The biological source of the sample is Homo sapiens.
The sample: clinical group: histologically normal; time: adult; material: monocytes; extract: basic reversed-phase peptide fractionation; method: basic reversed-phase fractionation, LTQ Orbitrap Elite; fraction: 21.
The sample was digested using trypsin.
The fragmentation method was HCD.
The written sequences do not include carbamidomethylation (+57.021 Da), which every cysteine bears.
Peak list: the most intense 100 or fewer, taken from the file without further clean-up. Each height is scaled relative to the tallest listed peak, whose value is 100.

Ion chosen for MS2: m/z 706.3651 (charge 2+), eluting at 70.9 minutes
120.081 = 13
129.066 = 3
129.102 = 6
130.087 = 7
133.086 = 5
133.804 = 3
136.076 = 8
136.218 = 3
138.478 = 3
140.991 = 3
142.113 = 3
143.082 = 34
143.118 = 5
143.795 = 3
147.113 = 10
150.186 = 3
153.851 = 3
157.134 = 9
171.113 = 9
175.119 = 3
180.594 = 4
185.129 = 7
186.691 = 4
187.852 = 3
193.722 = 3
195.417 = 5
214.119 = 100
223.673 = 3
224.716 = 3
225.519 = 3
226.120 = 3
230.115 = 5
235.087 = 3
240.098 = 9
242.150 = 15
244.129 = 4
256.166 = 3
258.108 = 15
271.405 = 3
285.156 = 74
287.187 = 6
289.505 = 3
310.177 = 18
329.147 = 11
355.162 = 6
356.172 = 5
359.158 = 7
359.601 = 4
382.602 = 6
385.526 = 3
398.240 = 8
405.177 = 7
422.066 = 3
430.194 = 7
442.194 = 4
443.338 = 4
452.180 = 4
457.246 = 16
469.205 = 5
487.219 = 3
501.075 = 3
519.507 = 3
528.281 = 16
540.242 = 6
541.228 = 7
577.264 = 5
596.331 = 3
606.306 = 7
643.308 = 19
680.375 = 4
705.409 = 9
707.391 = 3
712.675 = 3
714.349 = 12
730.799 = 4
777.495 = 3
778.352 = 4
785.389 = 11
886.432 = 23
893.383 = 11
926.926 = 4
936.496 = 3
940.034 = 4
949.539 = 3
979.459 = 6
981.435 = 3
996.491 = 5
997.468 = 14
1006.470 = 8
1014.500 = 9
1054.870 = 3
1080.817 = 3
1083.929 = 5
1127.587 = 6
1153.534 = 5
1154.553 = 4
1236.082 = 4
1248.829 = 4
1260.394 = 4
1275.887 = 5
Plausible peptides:
1) [+43.0058]-VAALQTAADAFYK, high, 99%
Modified residues: carbamylation on the N-terminus
Chemical formula: C64H98N16O20
Calculated mass: 1410.7143 Da
Protein's organism: Homo sapiens
Precursor neutral mass: 1410.716 Da
Order not fixed by the main ion series: none
Annotated peaks: 214.119: b2 | 285.156: b3 | 143.082: b1 | 886.432: y8 | 643.308: y5 | 310.177: y2 | 457.246: y3 | 528.281: y4 | 258.108: internal AAD | 242.150: internal LQ | 997.468: y9-NH3 | 120.081: imm F | 714.349: y6 | 329.147: internal AADA | 785.389: y7 | 147.113: y1 | 157.134: internal AL-CO | 1014.500: y9 | 398.240: b4 | 136.076: imm Y | 405.177: internal ADAF | 185.129: internal AL | 130.087: y1-NH3 | 359.158: internal TAAD | 129.102: y1-H2O | 230.115: internal QT | 244.129: internal TAA | 680.375: b7-H2O | 256.166: internal AAL | 226.120: internal TAA-H2O